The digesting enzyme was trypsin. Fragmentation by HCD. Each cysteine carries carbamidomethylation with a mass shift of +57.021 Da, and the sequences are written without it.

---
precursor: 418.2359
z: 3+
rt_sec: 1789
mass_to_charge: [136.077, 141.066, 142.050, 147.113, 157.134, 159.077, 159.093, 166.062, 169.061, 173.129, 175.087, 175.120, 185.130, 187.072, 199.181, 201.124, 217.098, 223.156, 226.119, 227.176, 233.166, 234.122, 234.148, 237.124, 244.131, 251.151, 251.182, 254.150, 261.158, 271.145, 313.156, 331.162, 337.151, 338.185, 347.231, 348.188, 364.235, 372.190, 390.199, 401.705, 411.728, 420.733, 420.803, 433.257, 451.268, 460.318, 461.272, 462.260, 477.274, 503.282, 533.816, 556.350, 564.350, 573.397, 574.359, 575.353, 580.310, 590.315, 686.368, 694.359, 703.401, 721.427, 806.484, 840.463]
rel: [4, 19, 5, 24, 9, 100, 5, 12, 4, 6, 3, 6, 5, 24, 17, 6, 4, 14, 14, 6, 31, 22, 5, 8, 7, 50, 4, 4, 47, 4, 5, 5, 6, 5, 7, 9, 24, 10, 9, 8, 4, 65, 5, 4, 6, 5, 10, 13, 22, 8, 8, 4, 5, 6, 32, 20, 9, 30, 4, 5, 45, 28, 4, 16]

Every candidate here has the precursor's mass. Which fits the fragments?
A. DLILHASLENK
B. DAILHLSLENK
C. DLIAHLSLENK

Option B. The number of matched b and y ions is 5 for A, 11 for B and 8 for C.

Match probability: 99%
Fragment ions:
  147.113 y1
  157.134 internal-AI-CO
  159.077 a2
  169.061 b2-H2O
  173.129 internal-LS-CO
  185.130 internal-AI
  187.072 b2
  199.181 internal-IL-CO
  201.124 internal-LS
  223.156 internal-LH-CO
  227.176 internal-IL
  244.131 y2-NH3
  251.151 internal-LH
  261.158 y2
  338.185 internal-HLS
  364.235 internal-ILH
  372.190 y3-H2O
  390.199 y3
  411.728 y7-H2O++
  420.733 y7++
  451.268 internal-LHLS
  477.274 y8++
  503.282 y4
  533.816 y9++
  590.315 y5
  686.368 y6-NH3
  703.401 y6
  840.463 y7